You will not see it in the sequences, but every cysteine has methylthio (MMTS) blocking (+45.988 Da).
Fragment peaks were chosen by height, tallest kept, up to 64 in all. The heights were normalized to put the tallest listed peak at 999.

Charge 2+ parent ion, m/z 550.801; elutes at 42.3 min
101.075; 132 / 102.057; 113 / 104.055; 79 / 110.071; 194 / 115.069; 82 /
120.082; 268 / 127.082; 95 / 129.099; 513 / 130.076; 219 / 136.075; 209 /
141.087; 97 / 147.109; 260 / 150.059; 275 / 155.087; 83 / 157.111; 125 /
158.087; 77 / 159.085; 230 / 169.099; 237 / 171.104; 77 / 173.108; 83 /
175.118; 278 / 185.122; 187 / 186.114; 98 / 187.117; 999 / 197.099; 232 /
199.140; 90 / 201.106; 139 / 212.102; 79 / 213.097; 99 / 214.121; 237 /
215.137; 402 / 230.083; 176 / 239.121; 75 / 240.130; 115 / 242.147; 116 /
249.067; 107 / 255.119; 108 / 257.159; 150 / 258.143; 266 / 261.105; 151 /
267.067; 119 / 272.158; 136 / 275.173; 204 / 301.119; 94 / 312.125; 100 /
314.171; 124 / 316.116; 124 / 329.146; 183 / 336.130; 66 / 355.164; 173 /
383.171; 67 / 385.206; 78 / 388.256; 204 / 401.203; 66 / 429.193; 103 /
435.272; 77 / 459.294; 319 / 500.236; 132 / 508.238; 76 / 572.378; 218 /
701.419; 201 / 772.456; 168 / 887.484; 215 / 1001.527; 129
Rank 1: VNDAEIALQK
How sure: high
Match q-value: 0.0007; Protein: RCK N-terminal domain-containing protein (KY290_004052, A0ABQ7WWT0); Protein's organism: Solanum tuberosum; Measured neutral mass: 1099.587 Da
Fragment ions: b2 at 214.121, y2-H2O at 257.159, y2-NH3 at 258.143, y2 at 275.173, int(AEI) at 314.171, int(DAE) at 316.116, b3 at 329.146, int(AEIA) at 385.206, y3 at 388.256, y4 at 459.294, y5 at 572.378, y6 at 701.419, y7 at 772.456, y8 at 887.484, y9 at 1001.527

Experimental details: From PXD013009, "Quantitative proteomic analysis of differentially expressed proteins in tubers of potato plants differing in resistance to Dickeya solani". The sample under study is from Solanum tuberosum. Conditions of this sample: material: tuber tissue. Enzyme: trypsin. The measurements were made on Q Exactive.